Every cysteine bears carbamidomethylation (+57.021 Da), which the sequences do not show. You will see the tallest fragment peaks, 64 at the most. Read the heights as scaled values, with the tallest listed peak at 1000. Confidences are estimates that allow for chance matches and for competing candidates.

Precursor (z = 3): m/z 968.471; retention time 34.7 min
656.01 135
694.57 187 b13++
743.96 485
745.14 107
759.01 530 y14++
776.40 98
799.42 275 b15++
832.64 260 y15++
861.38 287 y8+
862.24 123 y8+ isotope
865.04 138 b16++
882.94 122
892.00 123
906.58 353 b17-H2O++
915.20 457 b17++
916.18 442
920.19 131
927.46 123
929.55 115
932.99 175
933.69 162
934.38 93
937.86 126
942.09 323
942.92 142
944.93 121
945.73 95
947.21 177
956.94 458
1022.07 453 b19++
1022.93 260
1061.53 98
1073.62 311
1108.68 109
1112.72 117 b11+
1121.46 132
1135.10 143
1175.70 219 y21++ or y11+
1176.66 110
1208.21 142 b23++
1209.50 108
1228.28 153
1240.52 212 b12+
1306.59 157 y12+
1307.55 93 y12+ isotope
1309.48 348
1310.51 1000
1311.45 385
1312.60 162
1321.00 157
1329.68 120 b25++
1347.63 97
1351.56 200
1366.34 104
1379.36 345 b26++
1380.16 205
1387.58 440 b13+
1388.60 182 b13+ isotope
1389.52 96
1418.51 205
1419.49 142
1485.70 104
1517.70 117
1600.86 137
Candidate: LAALGQNDTDLQM(+15.99)PIMTNVGDEAWGVK [very likely, 90%]
Mods: oxidation on M13; Chemical formula: C124H199N33O43S2; Calculated monoisotopic mass: 2902.3841 Da; Share of listed intensity explained: 37%; Backbone bonds with an ion: 10 of 26; Source protein: Acetyl-CoA decarbonylase/synthase complex subunit delta (acsD, A0AAC9QTQ6); Neutral mass: 2902.391 Da; Stretches of unproven order: L1-L11, P14-I15, N18-V19, G20-A23, W24-G25

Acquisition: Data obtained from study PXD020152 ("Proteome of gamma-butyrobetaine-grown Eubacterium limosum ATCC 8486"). Sample species: Eubacterium limosum. The sample: strain: ATCC 8486; genome: CP019962.1; material: cells; treatment: gamma-butyrobetaine as growth substrate; dose: 50 mM; medium: defined anaerobic low salt medium. Digestion was done with trypsin. The mass spectrometer was Orbitrap Fusion. The fragment scans are low resolution (about ±0.5 m/z).